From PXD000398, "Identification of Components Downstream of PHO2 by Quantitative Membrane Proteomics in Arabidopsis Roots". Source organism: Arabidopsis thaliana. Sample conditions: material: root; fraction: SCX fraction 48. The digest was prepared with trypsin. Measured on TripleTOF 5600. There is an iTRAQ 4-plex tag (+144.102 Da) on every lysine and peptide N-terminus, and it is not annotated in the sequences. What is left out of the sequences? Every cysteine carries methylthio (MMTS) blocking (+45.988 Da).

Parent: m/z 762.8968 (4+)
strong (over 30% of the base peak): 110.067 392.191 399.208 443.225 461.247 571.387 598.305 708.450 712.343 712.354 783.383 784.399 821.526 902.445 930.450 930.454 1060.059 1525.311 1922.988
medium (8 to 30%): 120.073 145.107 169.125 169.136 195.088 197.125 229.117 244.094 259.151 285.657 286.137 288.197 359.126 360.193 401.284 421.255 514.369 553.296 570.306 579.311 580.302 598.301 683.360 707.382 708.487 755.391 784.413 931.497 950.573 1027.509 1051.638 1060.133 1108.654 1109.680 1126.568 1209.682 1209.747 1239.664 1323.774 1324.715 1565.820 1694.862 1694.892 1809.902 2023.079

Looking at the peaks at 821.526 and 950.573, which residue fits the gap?
The match is glutamate (E): gap 129.047, residue mass 129.043.

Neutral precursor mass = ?
M = (m/z − 1.00728) × 4 = 3047.558 Da.

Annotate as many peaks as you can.
y3 +ILR = 401.284 | y4 +L = 514.369 | y5 +G = 571.387 | y6 +H = 708.450 | y7 +L = 821.526 | y8 +E = 950.573 | y9 +T = 1051.638 | y10 +G = 1108.654 | y11 +T = 1209.682 | y16 = 1694.892 | y17 +D = 1809.902 | y18 +L = 1922.988 | y20²⁺ +PV = 1060.059 | b1 +N = 259.151 | b3 +TT = 461.247 | b4 +H = 598.305 | b5 +N = 712.354 | b6 +A = 783.383 | b6²⁺ = 392.191 | b7 +F = 930.454 | b8 +P = 1027.509 | b9 +V = 1126.568 | b10 +L = 1239.664 | b4-H2O = 580.302 | a4 = 570.306 | a6 = 755.391 | int. HG = 195.088 | int. LD = 229.117 | int. DQ = 244.094 | int. LDG = 286.137 | int. LHGL = 421.255 | int. PVLDGA = 553.296 | cleaved tag = 145.107

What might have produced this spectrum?
1. NTTHNAFPVLDGADQNTGTELHGLILR (99%)

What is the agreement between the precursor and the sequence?
Since the calculated m/z is 762.8959, the error works out to +1.1 ppm.